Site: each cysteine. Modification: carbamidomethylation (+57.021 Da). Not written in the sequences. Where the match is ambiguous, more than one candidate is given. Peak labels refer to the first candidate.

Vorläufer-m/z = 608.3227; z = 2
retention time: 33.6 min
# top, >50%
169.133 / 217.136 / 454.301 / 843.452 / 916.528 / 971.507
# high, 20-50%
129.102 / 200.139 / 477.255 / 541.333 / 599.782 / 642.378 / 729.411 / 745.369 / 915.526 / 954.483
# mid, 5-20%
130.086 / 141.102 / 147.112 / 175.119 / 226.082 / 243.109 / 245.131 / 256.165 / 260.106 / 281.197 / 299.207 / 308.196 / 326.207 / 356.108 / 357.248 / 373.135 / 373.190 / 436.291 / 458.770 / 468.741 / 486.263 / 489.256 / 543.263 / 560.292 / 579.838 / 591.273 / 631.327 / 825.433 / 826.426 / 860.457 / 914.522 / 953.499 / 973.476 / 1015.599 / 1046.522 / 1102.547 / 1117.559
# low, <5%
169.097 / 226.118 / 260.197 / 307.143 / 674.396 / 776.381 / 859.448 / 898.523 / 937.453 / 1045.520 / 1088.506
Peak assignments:
m/z 129.102: y1-H2O
m/z 130.086: y1-NH3
m/z 147.112: y1
m/z 217.136: a2
m/z 243.109: int(QN)
m/z 245.131: b2
m/z 260.106: int(MQ)
m/z 260.197: y2
m/z 308.196: int(PPL)
m/z 357.248: y3
m/z 373.190: b3
m/z 436.291: y4-H2O
m/z 454.301: y4
m/z 477.255: y9-H2O(2+)
m/z 486.263: y9(2+)
m/z 541.333: y5
m/z 543.263: y10-NH3(2+)
m/z 642.378: y6
m/z 729.411: y7
m/z 825.433: y8-H2O
m/z 826.426: y8-NH3
m/z 843.452: y8
m/z 953.499: y9-H2O
m/z 954.483: y9-NH3
m/z 971.507: y9
m/z 1102.547: y10
Best hit: LMQNSTSPPLK (0.99)
PTMs: none; Elemental formula: C52H90N14O17S; Theoretical neutral mass: 1214.6329 Da; Mass error: -1.7 ppm; Bond coverage: 10 of 10; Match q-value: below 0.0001; Neutral mass: 1214.631 Da; Residues whose order the peaks leave open: none

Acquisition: Species: Homo sapiens. Conditions of this sample: material: retinal pigment epithelium, organelle-enriched fraction; clinical group: early AMD (Minnesota Grading System stage 2). Proteins were cut into peptides with trypsin. The experiment used Orbitrap Fusion Lumos as its mass spectrometer.